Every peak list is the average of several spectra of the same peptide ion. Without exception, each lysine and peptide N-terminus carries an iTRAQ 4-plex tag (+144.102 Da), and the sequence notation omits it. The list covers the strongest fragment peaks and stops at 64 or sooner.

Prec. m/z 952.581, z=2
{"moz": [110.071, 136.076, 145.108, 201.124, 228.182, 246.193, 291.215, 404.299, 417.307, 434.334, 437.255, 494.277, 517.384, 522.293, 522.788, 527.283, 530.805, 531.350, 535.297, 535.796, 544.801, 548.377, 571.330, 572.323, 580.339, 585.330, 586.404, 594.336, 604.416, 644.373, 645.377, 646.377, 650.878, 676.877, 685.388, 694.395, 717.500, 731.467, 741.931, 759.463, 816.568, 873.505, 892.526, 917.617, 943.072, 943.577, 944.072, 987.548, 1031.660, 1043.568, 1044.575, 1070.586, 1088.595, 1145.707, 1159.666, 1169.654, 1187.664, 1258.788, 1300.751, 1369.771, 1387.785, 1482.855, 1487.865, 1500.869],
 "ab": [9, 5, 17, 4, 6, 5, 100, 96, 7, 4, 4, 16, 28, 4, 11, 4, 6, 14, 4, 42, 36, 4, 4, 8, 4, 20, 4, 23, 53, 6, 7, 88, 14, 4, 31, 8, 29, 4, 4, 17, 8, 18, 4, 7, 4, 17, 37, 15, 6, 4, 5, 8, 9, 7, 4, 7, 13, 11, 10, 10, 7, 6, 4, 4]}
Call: KNDLNNTVLSILK (very high, 99%)
Molecular formula: C76[13C]9H150N21[15N]3O24; Share of listed intensity explained: 88%; Backbone bonds with an ion: 12 of 12; Stretches of unproven order: none
Fragment assignments:
- tag ion, 145.108
- internal TV, 201.124
- y1, 291.215
- y2, 404.299
- b1, 417.307
- b6++, 494.277
- y3, 517.384
- b2, 531.350
- b7-H2O++, 535.796
- b7++, 544.801
- b8-H2O++, 585.330
- y4-H2O, 586.404
- b8++, 594.336
- y4, 604.416
- b3, 646.377
- b9++, 650.878
- b10-H2O++, 685.388
- b10++, 694.395
- y5, 717.500
- a4, 731.467
- b11-H2O++, 741.931
- b4, 759.463
- y6, 816.568
- b5, 873.505
- y7, 917.617
- p-H2O++, 943.577
- p-NH3++, 944.072
- b6, 987.548
- y8, 1031.660
- b7-H2O, 1070.586
- b7, 1088.595
- y9, 1145.707
- a8, 1159.666
- b8-H2O, 1169.654
- b8, 1187.664
- y10, 1258.788
- b9, 1300.751
- b10-H2O, 1369.771
- b10, 1387.785
- b11-H2O, 1482.855
- y12, 1487.865
- b11, 1500.869

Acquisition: Species: Plasmodium falciparum. Which fragmentation method? HCD.